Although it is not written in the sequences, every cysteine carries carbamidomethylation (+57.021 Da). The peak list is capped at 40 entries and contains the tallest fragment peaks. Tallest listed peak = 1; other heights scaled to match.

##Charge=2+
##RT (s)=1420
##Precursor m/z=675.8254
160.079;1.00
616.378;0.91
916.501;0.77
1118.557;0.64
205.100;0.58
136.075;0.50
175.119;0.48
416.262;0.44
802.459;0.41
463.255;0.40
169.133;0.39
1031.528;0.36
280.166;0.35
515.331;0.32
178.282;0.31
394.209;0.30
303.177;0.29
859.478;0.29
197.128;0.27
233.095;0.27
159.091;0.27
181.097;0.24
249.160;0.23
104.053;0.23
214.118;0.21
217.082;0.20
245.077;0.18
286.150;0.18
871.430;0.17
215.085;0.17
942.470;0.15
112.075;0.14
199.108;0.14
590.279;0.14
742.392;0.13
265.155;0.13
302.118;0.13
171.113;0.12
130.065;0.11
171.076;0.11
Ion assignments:
- 175.119: y1 +R
- 303.177: y2 +Q
- 416.262: y3 +I
- 515.331: y4 +V
- 616.378: y5 +T
- 802.459: y6 +W
- 859.478: y7 +G
- 916.501: y8 +G
- 1031.528: y9 +D
- 1118.557: y10 +S
- 233.095: b2 +MT
- 286.150: y2-NH3
- 215.085: b2-H2O
- 302.118: b3-H2O
- 205.100: a2
- 104.053: imm. M
- 159.091: imm. W
Hits:
- MTSDGGWTVIQR, 0.99
PTMs: none; Mass error: -2.6 ppm; Matched intensity: 53%; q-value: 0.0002; From protein: Angiopoietin-related protein 4 (ANGPTL4, Q9BY76); Protein positions: 218-229; Precursor neutral mass: 1349.636 Da; Order taken from the database: M1-T2

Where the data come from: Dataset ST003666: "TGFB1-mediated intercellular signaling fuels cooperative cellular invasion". This sample is of Homo sapiens origin. The sample: material: conditioned medium; strain: follower subpopulation. The peptides result from digestion with trypsin. Mass spectrometer: Thermo Orbitrap Fusion Lumos Tribrid. Fragmentation method: HCD.